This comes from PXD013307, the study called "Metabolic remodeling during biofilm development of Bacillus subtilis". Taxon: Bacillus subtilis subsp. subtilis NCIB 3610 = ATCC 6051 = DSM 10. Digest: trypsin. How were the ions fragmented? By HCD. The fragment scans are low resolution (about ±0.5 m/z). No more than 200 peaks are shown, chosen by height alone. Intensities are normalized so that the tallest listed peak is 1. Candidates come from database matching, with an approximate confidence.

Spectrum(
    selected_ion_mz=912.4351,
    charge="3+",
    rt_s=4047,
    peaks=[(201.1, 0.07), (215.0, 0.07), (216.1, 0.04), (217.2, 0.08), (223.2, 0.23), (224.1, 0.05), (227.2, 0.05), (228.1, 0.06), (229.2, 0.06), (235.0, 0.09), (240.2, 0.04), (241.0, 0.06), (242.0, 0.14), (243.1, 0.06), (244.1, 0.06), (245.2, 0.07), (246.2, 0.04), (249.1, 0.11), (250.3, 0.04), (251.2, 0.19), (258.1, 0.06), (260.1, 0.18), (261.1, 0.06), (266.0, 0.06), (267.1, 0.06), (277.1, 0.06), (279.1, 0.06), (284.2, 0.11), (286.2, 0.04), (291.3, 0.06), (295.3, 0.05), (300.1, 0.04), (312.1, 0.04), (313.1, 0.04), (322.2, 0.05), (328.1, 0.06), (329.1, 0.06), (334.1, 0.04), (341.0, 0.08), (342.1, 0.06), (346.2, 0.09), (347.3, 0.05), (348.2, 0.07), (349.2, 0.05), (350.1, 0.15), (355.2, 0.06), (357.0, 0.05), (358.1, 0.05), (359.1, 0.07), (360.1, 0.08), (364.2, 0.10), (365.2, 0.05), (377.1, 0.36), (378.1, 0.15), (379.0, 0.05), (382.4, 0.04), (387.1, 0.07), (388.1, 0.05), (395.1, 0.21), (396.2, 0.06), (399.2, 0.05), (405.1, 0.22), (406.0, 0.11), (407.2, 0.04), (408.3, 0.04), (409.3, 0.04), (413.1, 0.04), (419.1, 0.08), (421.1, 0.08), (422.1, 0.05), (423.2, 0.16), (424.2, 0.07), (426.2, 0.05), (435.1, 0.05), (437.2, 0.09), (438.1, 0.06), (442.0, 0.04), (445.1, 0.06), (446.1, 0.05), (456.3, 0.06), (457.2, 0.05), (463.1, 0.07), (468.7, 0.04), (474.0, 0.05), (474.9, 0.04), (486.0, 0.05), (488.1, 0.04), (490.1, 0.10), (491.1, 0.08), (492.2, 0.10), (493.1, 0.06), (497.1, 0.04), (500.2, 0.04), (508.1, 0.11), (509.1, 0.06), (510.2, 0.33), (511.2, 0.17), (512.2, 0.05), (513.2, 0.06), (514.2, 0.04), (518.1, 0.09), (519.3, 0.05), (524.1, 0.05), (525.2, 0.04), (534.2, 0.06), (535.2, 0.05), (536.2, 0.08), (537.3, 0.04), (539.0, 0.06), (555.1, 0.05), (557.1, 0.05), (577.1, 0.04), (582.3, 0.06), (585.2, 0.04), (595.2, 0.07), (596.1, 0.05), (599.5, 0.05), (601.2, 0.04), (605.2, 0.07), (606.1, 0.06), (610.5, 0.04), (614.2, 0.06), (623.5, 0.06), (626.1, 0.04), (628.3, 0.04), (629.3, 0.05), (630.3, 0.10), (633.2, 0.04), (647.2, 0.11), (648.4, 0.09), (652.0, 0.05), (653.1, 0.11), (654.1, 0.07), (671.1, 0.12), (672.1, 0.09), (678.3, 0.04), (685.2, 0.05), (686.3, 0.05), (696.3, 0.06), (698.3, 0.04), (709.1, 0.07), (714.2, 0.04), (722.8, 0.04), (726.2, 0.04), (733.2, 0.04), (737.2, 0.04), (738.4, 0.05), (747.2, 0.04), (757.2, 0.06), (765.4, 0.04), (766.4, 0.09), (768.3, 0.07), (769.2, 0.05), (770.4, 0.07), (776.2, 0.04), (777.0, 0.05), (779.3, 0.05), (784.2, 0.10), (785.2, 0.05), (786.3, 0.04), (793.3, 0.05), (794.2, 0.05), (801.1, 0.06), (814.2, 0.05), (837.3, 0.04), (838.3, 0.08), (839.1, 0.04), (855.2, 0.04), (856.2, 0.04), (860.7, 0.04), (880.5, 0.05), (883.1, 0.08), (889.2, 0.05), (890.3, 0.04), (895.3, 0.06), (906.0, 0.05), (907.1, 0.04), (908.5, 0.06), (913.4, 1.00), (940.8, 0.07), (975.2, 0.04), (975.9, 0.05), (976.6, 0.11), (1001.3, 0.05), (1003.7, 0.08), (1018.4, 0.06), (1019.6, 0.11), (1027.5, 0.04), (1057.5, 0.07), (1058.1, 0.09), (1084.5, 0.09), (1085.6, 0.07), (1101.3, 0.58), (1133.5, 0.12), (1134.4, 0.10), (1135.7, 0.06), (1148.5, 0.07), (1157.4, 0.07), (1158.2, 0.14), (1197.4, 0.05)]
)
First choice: GDSYISYADYAIAVLDELEHPEHK
ID confidence: very high, 99%
PTMs: none; Formula: C123H179N29O42; Calculated monoisotopic mass: 2734.2762 Da; Precursor mass error: +2.6 ppm; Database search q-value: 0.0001; From protein: Uncharacterized protein YwnB (ywnB, P71037); Organism: Bacillus subtilis; Observed mass: 2734.283 Da; Order taken from the database: G1-S3, S6-Y10, I12-L15, D16-H20, H23-K24
Assigned peaks:
  284.2 y(2) +HK
  413.1 y(3) +E
  510.2 y(4) +P
  1133.5 y(9)
  765.4 y(13)^2+
  801.1 y(14)^2+ +A
  260.1 b(3) +GDS
  423.2 b(4) +Y
  536.2 b(5) +I
  629.3 y(5)-H2O
  630.3 y(5)-NH3
  242.0 b(3)-H2O
  405.1 b(4)-H2O
  605.2 b(6)-H2O
  768.3 b(7)-H2O
  395.1 a(4) or y(3)-H2O
  1134.4 y(9) 13C